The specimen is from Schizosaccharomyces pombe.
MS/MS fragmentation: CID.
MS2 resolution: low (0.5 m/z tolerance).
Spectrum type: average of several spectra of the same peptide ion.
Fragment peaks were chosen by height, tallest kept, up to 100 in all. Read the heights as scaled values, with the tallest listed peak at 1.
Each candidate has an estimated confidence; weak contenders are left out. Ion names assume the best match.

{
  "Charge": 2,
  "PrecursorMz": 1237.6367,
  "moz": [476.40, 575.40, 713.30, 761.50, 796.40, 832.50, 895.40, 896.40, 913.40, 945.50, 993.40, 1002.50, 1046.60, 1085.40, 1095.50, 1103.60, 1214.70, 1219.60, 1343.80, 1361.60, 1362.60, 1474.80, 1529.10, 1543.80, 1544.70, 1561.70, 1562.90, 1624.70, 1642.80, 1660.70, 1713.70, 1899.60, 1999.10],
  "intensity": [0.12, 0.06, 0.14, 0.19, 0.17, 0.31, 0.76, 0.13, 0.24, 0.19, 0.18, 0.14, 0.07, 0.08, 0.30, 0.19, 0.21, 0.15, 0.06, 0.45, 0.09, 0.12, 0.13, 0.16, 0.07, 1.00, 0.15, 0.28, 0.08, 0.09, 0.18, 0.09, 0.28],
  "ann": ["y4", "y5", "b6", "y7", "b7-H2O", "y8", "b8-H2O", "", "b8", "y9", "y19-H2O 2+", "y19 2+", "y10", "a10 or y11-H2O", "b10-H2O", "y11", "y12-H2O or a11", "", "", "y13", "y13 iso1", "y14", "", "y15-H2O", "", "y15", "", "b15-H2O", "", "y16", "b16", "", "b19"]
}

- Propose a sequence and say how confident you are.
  {"Q(-17.03)FLVNQTVSLEEGTLADAVESLK": "high"}

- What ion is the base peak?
  The peak at m/z 1561.70 comes from y15, that is, the last 15 residues (SLEEGTLADAVESLK), charge 1+.

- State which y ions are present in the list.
  y4, y5, y7, y8, y9, y10, y11, y13, y14, y15, y16 and y19.

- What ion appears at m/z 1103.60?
  m/z 1103.60 is assigned as y11, that is, the last 11 residues (GTLADAVESLK), charge 1+.

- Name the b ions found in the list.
  b6, b8, b16 and b19.